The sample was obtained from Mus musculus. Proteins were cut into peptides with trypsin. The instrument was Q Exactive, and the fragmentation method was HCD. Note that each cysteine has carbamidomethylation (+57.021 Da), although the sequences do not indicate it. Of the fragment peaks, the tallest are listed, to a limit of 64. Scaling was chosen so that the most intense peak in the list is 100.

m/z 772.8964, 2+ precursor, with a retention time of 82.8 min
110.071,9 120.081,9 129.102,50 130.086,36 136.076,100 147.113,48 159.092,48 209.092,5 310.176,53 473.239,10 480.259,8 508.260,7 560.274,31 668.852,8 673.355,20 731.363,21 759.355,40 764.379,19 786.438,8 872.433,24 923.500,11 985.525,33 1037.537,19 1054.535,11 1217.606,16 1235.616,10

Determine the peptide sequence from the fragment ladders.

The precursor m/z of 772.8964 at charge 2+ translates to a neutral mass of 1543.778 Da.

From a start of water plus a proton (19.018), the y ions read from the C-terminal end:
y1 147.113: +128.095 = K
y2 310.176: +163.063 = Y
y3 473.239: +163.063 = Y
y4 560.274: +87.035 = S
y5 673.355: +113.081 = L/I
y6 786.438: +113.083 = L/I
y7 923.500: +137.062 = H
y8 1037.537: +114.037 = N
From: last y ion; to: whole peptide (MH+); difference: 507.25 = an open gap

b series read N-terminus first; origin at a proton (1.007):
b2 209.092: +208.085 = a gap that could be A + H
b4 508.260: +299.168 = a gap that could be L/I + W
b6 759.355: +251.095 = a gap that could be H + N
b7 872.433: +113.078 = L/I
b8 985.525: +113.092 = L/I
b10 1235.616: +250.091 = a gap that could be S + Y
Last b -> MH+ - H2O (whole peptide): 291.16 = a gap that could be K + Y

Reading, N- to C-terminus: [gap 208.085][gap 299.168]NHLLSYYK (unresolved stretches are given as masses). Mass does not tell L from I, so L stands for either.

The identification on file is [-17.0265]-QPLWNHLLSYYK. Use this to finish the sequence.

[-17.0265]-QP accounts for the 208.085 gap (calc. 208.085).
LW accounts for the 299.168 gap (calc. 299.163).
Whole peptide: calculated 1543.782 Da, measured 1543.778.

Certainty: secure
Peak labels:
147.11,y1
310.18,y2
473.24,y3
560.27,y4
673.36,y5
786.44,y6
923.50,y7
1037.54,y8
668.85,y10(2+)
209.09,b2
508.26,b4
759.36,b6
872.43,b7
985.53,b8
1235.62,b10
129.10,y1-H2O
130.09,y1-NH3
1054.54,b9-H2O
1217.61,b10-H2O
480.26,a4
731.36,a6
764.38,precursor-NH3(2+)
110.07,immonium H
136.08,immonium Y
159.09,immonium W